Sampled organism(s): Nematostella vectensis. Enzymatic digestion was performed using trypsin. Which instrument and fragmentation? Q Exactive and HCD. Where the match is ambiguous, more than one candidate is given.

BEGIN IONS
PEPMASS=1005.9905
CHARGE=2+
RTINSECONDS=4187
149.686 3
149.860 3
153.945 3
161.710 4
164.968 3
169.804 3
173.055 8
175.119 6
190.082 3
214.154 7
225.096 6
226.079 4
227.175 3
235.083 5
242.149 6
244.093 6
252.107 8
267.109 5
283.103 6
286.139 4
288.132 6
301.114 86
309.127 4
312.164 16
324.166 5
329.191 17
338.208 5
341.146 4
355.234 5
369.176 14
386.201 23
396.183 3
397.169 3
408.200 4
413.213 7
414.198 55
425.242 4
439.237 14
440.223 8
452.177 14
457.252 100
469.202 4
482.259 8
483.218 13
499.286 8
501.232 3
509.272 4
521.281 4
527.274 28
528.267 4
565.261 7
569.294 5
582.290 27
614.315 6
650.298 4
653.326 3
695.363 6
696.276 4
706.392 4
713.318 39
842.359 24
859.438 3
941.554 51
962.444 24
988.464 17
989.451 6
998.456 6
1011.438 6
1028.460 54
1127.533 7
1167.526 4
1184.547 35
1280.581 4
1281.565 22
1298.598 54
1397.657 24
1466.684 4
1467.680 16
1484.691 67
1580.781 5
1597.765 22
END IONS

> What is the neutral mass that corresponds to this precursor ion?
Using (m/z − 1.00728) × 2, the mass is 2009.966 Da.

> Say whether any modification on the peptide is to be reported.
No, none to report.

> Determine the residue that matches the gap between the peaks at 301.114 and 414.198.
Spacing 113.084 -> leucine or isoleucine (L/I), residue mass 113.084.

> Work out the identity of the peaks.
413.213: y(3) +HEK, 713.318: y(6) +GEN, 842.359: y(7) +E, 1028.460: y(9) +SV, 1127.533: y(10) +V, 1184.547: y(11) +G, 1298.598: y(12) +N, 1397.657: y(13) +V, 1484.691: y(14) +S, 1597.765: y(15) +L, 173.055: b(2) +GD, 301.114: b(3) +Q, 414.198: b(4) +L, 527.274: b(5) +L, 614.315: b(6) +S, 1011.438: y(9)-NH3, 1167.526: y(11)-NH3, 1280.581: y(12)-H2O, 1281.565: y(12)-NH3, 283.103: b(3)-H2O, 396.183: b(4)-H2O, 397.169: b(4)-NH3, 509.272: b(5)-H2O, 695.363: b(7)-H2O, 1467.680: b(15)-NH3, 386.201: a(4), 499.286: a(5), 214.154: internal QL-CO, 227.175: internal LL, 242.149: internal QL, 244.093: internal DQ, 252.107: internal NH, 267.109: internal HE, 286.139: internal VEG, 355.234: internal QLL

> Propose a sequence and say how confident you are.
GDQLLSVNGVSVEGENHEK
Match confidence: 0.99

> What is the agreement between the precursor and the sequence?
The calculated m/z is 1005.9900, so the error is +0.5 ppm.

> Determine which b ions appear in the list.
b2, b3, b4, b5 and b6.

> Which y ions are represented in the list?
y3, y6, y7, y9, y10, y11, y12, y13, y14 and y15.

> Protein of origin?
Protein lin-7 homolog (NEMVEDRAFT_v1g198917, A7RLN6), residues 136 to 154.